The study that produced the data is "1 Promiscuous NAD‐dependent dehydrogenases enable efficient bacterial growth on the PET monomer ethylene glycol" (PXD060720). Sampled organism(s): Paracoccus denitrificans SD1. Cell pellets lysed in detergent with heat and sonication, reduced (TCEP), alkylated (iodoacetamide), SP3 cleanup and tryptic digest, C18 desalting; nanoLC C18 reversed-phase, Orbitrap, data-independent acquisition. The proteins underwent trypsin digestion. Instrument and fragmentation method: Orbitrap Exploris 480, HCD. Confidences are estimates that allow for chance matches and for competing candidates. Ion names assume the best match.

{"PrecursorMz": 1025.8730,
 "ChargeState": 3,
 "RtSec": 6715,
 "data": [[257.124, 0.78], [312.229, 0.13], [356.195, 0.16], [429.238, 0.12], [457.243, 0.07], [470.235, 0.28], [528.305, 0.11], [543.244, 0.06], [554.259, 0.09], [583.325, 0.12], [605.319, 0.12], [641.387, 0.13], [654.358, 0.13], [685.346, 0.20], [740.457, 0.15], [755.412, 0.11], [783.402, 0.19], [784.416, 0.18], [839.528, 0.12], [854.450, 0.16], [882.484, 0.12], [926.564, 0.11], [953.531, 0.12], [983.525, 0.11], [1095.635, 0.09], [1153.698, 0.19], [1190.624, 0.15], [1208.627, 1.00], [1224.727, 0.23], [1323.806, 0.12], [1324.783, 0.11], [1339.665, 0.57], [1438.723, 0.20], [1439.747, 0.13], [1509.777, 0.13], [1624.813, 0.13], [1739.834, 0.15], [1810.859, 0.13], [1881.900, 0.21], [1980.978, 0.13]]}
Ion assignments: [(257.12, "b3"), (312.23, "int IVV"), (356.20, "b4"), (429.24, "int VTDI"), (457.24, "b5"), (470.24, "y4"), (554.26, "b6-H2O"), (583.33, "y5"), (654.36, "y6"), (685.35, "b7"), (783.40, "y7"), (784.42, "b8"), (882.48, "y8"), (983.53, "y9"), (1095.64, "b11"), (1190.62, "y11-H2O"), (1208.63, "y11"), (1339.67, "y12"), (1438.72, "y13"), (1509.78, "y14"), (1624.81, "y15"), (1739.83, "y16"), (1810.86, "y17"), (1881.90, "y18"), (1980.98, "y19")]
Candidate sequences:
* GAQVTDIVVLVVAADDAVMPQTVEAIN[Deamidated]HAK	0.90
Theoretical neutral mass: 3074.5958 Da; Matched intensity: 74%; Backbone bonds with an ion: 20 of 29; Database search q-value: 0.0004; From protein: Translation initiation factor IF-2 (infB, A1B587); Order not shown by the fragments: G1-Q3, D6-I7, V9-V11, P20-Q21, N27-K30